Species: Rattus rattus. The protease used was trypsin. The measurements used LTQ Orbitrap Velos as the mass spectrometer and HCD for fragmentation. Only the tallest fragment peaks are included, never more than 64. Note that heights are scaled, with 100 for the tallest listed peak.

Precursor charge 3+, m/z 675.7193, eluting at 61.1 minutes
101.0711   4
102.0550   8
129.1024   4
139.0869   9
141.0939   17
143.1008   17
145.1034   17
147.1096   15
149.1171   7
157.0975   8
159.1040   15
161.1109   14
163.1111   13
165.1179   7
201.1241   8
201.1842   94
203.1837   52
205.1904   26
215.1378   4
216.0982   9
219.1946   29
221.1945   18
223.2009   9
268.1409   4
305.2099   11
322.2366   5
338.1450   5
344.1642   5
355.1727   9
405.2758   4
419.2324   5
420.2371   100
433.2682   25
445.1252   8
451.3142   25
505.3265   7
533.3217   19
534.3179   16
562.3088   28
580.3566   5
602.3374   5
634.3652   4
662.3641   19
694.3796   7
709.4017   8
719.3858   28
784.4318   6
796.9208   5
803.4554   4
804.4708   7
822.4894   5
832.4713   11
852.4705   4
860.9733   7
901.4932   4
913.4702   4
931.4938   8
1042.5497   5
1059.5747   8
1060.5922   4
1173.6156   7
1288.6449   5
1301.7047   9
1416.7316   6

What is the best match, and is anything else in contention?
[iTRAQ8plex]-DLEGLSQRLEEK[iTRAQ8plex]
Confidence in the match: 0.99
Also possible: none

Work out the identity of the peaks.
101.07: imm. Q, 102.06: imm. E, 305.21: tag ion, 420.24: b1, 451.31: y1, 505.33: a2, 533.32: b2, 580.36: y2, 602.34: b8^2, 634.37: a3, 662.36: b3, 709.40: y3, 719.39: b4, 803.46: y11^2, 804.47: y4-H2O, 822.49: y4, 832.47: b5, 901.49: b6-H2O

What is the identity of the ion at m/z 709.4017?
At m/z 709.4017: y3, corresponding to the last 3 residues (EEK), charge 1+.

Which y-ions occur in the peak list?
y1, y2, y3, y4 and y11.

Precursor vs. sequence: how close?
By calculation the m/z is 675.7194, which means an error of -0.1 ppm.

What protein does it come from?
Myosin-9 (Myh9, Q62812, Rattus norvegicus), residues 1394 to 1405.